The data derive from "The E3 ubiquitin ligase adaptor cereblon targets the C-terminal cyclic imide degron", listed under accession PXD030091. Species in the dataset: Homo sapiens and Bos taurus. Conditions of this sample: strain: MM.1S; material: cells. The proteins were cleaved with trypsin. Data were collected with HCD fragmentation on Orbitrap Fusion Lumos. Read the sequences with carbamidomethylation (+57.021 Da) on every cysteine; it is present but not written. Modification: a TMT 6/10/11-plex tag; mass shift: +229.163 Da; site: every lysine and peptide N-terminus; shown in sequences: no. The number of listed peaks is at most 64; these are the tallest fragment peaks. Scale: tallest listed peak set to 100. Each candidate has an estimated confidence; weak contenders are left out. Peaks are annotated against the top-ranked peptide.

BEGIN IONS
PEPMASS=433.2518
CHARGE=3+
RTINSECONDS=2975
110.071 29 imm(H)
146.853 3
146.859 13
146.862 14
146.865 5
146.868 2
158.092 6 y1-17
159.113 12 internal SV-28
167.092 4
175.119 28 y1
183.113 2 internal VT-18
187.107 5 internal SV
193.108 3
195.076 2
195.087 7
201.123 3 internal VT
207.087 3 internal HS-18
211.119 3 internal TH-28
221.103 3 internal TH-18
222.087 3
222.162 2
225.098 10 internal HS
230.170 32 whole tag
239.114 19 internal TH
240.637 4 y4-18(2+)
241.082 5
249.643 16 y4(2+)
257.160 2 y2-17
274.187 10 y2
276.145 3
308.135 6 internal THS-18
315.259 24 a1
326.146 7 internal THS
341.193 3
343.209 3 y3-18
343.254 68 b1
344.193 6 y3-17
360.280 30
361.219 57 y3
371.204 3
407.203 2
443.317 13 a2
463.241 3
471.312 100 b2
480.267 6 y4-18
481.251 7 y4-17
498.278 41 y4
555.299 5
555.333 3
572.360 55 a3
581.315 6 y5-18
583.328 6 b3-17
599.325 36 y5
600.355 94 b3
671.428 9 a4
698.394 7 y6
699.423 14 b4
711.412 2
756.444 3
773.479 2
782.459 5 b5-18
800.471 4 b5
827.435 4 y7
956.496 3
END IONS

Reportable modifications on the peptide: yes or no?
No reportable modification.

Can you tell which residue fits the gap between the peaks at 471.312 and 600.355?
The two peaks differ by 129.043; this matches glutamate (E), residue mass 129.043.

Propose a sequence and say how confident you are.
LQEVTHSVR
Match probability: 99%

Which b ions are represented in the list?
b1, b2, b3, b4 and b5.